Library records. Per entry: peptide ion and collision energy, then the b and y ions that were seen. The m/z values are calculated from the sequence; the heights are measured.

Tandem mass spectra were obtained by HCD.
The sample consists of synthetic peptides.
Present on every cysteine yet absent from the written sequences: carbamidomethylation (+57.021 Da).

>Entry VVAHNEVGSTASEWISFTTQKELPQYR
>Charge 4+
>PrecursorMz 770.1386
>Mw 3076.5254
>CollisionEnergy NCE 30
Mass height annotation
175.119 9 y1
199.144 4 b2
282.150 2 y4^2+
325.666 2 b6^2+
338.182 1 y2
375.201 1 b7^2+
403.711 2 b8^2+
407.240 2 b4
466.241 3 y3
497.751 1 b10^2+
521.283 5 b5
531.291 1 y8^2+
563.294 44 y4
576.786 5 b12^2+
581.814 5 y9^2+
632.338 11 y10^2+
641.307 1 b13^2+
650.326 22 b6
676.378 16 y5
705.872 14 y11^2+
734.347 6 b14^2+
749.388 100 y12^2+
749.394 100 b7
758.378 2 b21^3+
805.420 18 y6
805.930 57 y13^2+
806.416 63 b8
834.405 2 b16^2+
893.448 10 b9
898.970 50 y14^2+
933.515 15 y7
958.463 8 b18^2+
960.470 4 y25^3+
963.491 22 y15^2+
994.495 7 b10
1007.007 35 y16^2+
1042.526 15 y17^2+
1061.574 7 y8
1065.532 6 b11
1093.050 2 y18^2+
1152.564 2 b12
1162.621 7 y9
1165.077 3 y20^2+
1263.669 9 y10
1281.607 10 b13
1410.738 2 y11
1497.770 5 y12

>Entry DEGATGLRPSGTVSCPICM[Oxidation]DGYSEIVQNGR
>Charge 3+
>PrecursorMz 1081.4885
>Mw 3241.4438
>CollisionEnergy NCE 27
Mass height annotation
232.140 15 y2
346.183 24 y3
474.242 48 y4
573.310 68 y5
686.394 23 y6
772.827 42 y13^2+
793.367 23 b16^2+
800.390 37 b8
815.437 26 y7
877.895 100 y15^2+
902.469 66 y8
929.925 15 b18^2+
957.911 37 y16^2+
1001.427 18 y17^2+
1003.442 20 b19^2+
1122.554 29 y10
1222.038 16 y22^2+
1237.581 29 y11
1241.612 34 b13
1300.089 28 y23^2+
1328.644 33 b14
1384.616 27 y12
1435.665 14 y26^2+
1488.675 83 b15
1544.647 31 y13
1698.812 27 b17

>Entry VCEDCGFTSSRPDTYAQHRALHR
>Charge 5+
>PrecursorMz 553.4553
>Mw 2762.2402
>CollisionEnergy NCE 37
Mass height annotation
175.119 53 y1
260.106 18 b2
494.781 8 y8^2+
496.299 10 y4
569.964 13 y14^3+
576.313 8 y9^2+
598.975 63 y15^3+
626.837 27 y10^2+
632.658 100 y16^3+
681.680 19 y17^3+
700.688 10 y18^3+
721.228 11 b6
732.876 26 y12^2+

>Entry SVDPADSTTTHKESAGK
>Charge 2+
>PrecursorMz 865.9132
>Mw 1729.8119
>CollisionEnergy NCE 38
Mass height annotation
187.108 74 b2
204.134 20 y2
275.171 19 y3
362.203 42 y4
491.246 18 y5
619.341 47 y6
631.305 18 y12^2+
666.823 21 y13^2+
715.350 100 y14^2+
756.400 14 y7
857.448 22 y8
958.495 25 y9
1146.575 23 y11
1261.602 45 y12
1332.639 17 y13